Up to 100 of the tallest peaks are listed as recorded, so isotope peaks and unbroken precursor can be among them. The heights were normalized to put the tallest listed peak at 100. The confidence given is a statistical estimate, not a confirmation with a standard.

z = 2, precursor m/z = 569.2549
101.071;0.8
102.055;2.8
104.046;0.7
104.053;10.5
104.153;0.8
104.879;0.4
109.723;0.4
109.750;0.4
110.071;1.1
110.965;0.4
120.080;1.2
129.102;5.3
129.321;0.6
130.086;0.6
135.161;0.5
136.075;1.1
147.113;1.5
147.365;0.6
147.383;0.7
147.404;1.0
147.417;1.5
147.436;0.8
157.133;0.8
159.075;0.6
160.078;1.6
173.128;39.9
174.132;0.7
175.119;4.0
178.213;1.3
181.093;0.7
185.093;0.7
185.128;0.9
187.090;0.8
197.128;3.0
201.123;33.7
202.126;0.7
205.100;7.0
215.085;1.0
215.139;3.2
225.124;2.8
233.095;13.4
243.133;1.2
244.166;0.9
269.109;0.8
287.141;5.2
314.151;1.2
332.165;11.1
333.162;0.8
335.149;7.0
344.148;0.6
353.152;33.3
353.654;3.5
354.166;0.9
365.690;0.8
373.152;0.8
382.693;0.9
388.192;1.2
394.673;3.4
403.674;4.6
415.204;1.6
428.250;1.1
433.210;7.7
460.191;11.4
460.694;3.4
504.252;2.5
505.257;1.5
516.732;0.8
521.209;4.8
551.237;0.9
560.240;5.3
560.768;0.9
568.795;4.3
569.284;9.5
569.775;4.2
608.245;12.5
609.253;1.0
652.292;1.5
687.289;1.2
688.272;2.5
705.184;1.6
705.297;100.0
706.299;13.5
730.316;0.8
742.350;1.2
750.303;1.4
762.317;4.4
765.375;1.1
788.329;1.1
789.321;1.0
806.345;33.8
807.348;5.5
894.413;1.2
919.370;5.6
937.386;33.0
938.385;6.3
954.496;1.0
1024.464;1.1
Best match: SLMTPSGEC(+57.02)R
Certainty: 99%
Not ruled out: none in contention
PTMs: carbamidomethylation on C9
Elemental formula: C44H76N14O17S2
Mass error: -0.2 ppm
Matched intensity: 82%
Bond coverage: 7 of 9
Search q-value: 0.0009
Order not fixed by the main ion series: S1-L2, G7-E8
Peak assignments: y1 175.119; y2 335.149; y4 521.209; y5 608.245; y6 705.297; y6(2+) 353.152; y7 806.345; y7(2+) 403.674; y8 937.386; b2 201.123; b3 332.165; b4 433.210; y6-H2O 687.289; y6-NH3 688.272; y6-H2O(2+) 344.148; y7-H2O 788.329; y7-NH3 789.321; y7-H2O(2+) 394.673; y8-H2O 919.370; y8-H2O(2+) 460.191; y9-H2O(2+) 516.732; b3-H2O 314.151; b4-H2O 415.204; a2 173.128; int(PS) 185.093; int(MT-CO) 205.100; int(MT-H2O) 215.085; int(MT) 233.095; imm(E) 102.055; imm(M) 104.053; a2 isotope 174.132; b2 isotope 202.126; b3 isotope 333.162; y6(2+) isotope 353.654; y8-H2O(2+) isotope 460.694; y5 isotope 609.253; y6 isotope 706.299; y7 isotope 807.348; y8 isotope 938.385

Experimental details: Sample conditions: run type: standard; material: synthetic tryptic peptide pool. Spectra were recorded on Orbitrap Fusion ETD using HCD fragmentation. The peptides are synthetic standards.